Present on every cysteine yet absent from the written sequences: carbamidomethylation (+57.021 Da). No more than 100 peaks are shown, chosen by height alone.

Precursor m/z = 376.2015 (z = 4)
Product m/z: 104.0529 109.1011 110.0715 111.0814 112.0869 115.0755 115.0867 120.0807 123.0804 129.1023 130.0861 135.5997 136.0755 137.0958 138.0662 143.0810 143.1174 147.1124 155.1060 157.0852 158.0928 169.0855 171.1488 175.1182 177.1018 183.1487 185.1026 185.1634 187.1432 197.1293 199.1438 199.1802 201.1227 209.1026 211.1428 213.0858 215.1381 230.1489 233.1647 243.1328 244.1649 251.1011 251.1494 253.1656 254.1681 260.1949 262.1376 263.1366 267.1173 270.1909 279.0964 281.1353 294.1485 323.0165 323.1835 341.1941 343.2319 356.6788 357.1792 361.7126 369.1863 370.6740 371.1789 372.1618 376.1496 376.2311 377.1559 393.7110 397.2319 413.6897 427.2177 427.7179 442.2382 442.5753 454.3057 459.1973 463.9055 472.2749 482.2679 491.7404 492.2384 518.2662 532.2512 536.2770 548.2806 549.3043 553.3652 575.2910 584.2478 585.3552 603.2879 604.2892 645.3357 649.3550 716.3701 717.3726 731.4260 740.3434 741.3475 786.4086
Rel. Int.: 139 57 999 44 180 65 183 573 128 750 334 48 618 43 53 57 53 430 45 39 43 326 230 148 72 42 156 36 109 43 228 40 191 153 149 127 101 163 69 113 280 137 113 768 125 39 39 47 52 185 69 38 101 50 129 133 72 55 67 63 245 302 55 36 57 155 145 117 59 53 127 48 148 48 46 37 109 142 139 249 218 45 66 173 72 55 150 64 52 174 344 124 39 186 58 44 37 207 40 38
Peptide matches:
1. IRPDYAHIELM(+15.99)K | secure
Mods: oxidation on M11
Elemental formula: C67H108N18O19S
Precursor mass error: +0.7 ppm
Explained intensity: 48%
Bonds covered: 9 of 11
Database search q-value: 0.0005
Measured neutral mass: 1500.777 Da
Residues whose order the peaks leave open: I1-R2, P3-D4
Peak labels:
ion	m/z
y1	147.11
y2	294.15
y4	536.28
y5	649.36
y6	786.41
y6++	393.71
b2	270.19
b2++	135.60
b4	482.27
b5	645.34
b6	716.37
b7++	427.22
b9++	548.28
y1-H2O	129.10
y1-NH3	130.09
y2-CH4SO	230.15
y3-CH4SO	343.23
y4-CH4SO	472.27
y4-H2O	518.27
y5-CH4SO	585.36
y6-CH4SO++	361.71
b2-NH3	253.17
b3-H2O++	175.12
internal RPD	369.19
internal YAH	372.16
internal PDY	376.15
internal RPDY	532.25
internal PDYAH	584.25
Imm-M	104.05
Imm-H	110.07
Imm-R-NH3	112.09
Imm-Y	136.08
b2-NH3 13C	254.17
b7++ 13C	427.72
b6 13C	717.37

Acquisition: The sample: organism: human gut metagenome; material: feces. The enzyme used for digestion was trypsin. The measurements were made on Q Exactive HF.